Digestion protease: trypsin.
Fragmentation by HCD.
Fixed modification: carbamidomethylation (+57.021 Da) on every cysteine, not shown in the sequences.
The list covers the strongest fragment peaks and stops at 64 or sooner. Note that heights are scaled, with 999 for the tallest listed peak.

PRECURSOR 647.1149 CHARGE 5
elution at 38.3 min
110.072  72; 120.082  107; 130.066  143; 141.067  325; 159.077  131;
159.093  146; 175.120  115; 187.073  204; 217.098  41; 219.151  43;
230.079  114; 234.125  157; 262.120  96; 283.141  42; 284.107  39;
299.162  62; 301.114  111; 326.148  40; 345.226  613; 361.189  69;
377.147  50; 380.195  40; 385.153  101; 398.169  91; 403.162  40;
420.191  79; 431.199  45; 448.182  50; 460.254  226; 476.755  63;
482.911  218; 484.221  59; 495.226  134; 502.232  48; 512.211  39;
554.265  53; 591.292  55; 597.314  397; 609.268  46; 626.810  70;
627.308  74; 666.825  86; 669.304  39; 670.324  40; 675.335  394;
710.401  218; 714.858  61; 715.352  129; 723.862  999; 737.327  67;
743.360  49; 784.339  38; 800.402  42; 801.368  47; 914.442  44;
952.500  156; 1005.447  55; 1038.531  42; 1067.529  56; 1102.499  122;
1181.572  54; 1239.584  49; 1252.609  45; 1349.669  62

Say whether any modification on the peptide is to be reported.
Negative.

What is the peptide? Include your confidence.
ADNFVSTHLDKQEWNPPANDNQLHDGLR (confidence 99%)

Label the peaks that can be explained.
110.072	H immonium
120.082	F immonium
159.077	a2
159.093	W immonium
175.120	y1
187.073	b2
230.079	int(DN)
234.125	int(NF-CO)
262.120	int(NF)
283.141	int(PAN)
299.162	y5 2+
301.114	b3
326.148	int(STH)
345.226	y3
361.189	int(NFV)
377.147	int(DNF)
380.195	int(NPPA)
398.169	int(PAND)
420.191	a4
448.182	b4
460.254	y4
476.755	y8 2+
482.911	y13 3+
495.226	int(PPAND)
512.211	int(PANDN)
591.292	y10 2+
597.314	y5
609.268	int(PPANDN)
626.810	y11 2+
627.308	y11 2+ iso1
666.825	y12-NH3 2+
670.324	b12-NH3 2+
675.335	y12 2+
710.401	y6
714.858	y13-H2O 2+
715.352	y13-NH3 2+
723.862	y13 2+
743.360	b13 2+
952.500	y8
1067.529	y9
1181.572	y10
1252.609	y11
1349.669	y12

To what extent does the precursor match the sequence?
We calculate m/z 647.1099, so the error is +7.8 ppm.

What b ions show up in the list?
b2, b3, b4 and b13.

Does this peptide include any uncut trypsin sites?
Missed cleavage count: 1; located after K11.

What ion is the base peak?
The identity of the m/z 723.862 peak is y13 2+: the last 13 residues (PPANDNQLHDGLR), charge 2+.